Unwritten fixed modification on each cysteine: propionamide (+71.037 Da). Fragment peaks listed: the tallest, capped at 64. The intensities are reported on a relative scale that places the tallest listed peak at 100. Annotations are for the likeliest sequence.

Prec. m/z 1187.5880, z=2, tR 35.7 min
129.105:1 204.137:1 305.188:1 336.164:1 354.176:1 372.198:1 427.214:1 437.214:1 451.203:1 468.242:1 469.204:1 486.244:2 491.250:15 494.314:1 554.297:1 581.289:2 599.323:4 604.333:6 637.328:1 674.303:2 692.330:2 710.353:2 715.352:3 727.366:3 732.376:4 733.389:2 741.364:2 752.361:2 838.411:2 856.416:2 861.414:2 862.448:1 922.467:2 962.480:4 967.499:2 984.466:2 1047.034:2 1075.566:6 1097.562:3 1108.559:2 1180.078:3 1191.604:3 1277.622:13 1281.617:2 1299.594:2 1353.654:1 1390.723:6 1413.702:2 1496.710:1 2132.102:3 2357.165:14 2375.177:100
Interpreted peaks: 204.137 = y2+; 354.176 = b3-H2O+; 469.204 = b4-NH3+; 491.250 = y5+; 599.323 = b5+; 604.333 = y6+; 710.353 = b6-NH3+; 715.352 = y7-NH3+; 727.366 = b6+; 732.376 = y7+; 838.411 = b7-NH3+; 861.414 = y8+; 962.480 = y9+; 984.466 = b8+; 1075.566 = y10+; 1097.562 = b9+; 1277.622 = y12+; 1281.617 = b11-H2O+; 1299.594 = b11+; 1390.723 = y13+; 1496.710 = b13-NH3+
Putative peptide: ENKNLQQEISDLTEQIGETGK (98%)
Mods: none | Formula: C98H164N28O40 | Calculated mass: 2373.1660 Da | Precursor error: -1.9 ppm | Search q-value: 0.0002

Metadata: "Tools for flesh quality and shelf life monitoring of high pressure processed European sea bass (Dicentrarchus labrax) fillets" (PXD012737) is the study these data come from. Species sampled: Dicentrarchus labrax. Sample conditions: run type: pooled QC. Peptides were produced with trypsin as the protease. Measurements were performed with TripleTOF 5600 as the instrument.